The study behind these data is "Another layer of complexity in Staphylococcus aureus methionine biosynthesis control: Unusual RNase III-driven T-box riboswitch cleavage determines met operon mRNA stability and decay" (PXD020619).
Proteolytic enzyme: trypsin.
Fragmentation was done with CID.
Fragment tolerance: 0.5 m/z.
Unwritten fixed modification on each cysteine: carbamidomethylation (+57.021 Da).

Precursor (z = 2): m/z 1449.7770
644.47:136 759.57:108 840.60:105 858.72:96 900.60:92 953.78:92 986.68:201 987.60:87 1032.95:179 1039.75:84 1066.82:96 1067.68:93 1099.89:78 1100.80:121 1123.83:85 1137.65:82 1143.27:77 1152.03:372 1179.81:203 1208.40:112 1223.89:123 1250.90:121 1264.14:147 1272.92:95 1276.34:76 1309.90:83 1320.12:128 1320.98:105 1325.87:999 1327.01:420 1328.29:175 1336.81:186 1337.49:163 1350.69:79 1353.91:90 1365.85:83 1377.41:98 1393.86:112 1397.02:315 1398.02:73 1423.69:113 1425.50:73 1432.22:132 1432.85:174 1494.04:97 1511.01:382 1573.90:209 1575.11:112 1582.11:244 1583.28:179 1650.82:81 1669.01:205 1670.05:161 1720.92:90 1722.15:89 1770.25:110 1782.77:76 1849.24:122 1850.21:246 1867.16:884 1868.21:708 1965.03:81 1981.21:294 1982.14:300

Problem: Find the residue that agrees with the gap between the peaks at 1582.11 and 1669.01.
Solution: The residue mass of serine (S) is 87.03, which matches the gap of 86.90.

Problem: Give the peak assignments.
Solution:
y_6 644.47
y_7 759.57
y_8 858.72
y_9 986.68
y_10 1099.89
y_12 1325.87
y_13 1397.02
y_14 1511.01
y_15 1582.11
y_16 1669.01
y_18 1867.16
y_19 1981.21
y_22++ 1152.03
y_23++ 1208.40
y_25++ 1336.81
b_15 1573.90
y_8-H2O 840.60
b_8-H2O 900.60
y_9 iso1 987.60
y_12 iso1 1327.01
y_13 iso1 1398.02
y_15 iso1 1583.28
y_16 iso1 1670.05
y_18 iso1 1868.21
y_19 iso1 1982.14

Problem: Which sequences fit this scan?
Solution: IIEQIGTYNPTSANAPEIKVDEALALK (confidence 0.99)

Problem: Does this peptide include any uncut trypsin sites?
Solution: Cleavage was missed after K19, for a total of 1.

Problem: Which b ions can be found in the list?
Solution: b15.

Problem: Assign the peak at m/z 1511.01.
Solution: Peak at m/z 1511.01, assigned y_14: the last 14 residues (NAPEIKVDEALALK), charge 1+.